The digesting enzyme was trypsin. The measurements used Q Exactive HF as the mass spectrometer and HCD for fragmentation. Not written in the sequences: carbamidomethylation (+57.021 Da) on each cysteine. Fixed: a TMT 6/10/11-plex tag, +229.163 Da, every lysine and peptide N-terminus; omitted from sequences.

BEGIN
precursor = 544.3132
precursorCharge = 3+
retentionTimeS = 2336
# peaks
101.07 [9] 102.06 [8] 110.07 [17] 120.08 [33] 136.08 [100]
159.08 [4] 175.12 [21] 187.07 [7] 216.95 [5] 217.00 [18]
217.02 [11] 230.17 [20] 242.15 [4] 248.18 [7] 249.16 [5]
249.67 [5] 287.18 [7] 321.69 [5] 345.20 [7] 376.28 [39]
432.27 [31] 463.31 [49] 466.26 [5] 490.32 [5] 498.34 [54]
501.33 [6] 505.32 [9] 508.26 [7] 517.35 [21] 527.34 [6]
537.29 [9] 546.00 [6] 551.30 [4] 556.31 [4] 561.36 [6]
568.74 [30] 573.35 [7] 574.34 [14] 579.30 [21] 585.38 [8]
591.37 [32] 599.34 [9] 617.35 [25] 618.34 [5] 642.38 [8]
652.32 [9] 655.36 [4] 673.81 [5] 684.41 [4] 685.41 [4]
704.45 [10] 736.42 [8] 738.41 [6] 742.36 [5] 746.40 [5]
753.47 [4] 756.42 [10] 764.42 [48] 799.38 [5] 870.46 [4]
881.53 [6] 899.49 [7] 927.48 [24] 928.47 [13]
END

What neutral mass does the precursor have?
The expression (m/z − 1.00728) × 3 evaluates to 1629.918 Da.

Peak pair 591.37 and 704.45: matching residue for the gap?
The distance between the peaks is 113.08, which fits the residue mass of leucine or isoleucine (L/I), 113.08.

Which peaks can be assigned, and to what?
376.28: y1 +K
463.31: y2 +S
591.37: y3 +Q
704.45: y4 +L
551.30: y7^2+ +SFY
617.35: b5
764.42: b6 +F
927.48: b7 +Y
573.35: y3-18
574.34: y3-17
287.18: y3-18^2+
599.34: b5-18
746.40: b6-18
736.42: a6
899.49: a7
242.15: int LQ
101.07: imm. Q
120.08: imm. F
136.08: imm. Y
230.17: whole tag

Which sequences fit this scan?
SVGGSFYLQSK (99%)

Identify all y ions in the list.
y1, y2, y3, y4 and y7.

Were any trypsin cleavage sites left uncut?
It has none.

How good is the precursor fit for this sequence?
The m/z calculates to 544.3117, so the error is +2.8 ppm.

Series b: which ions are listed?
b5, b6 and b7.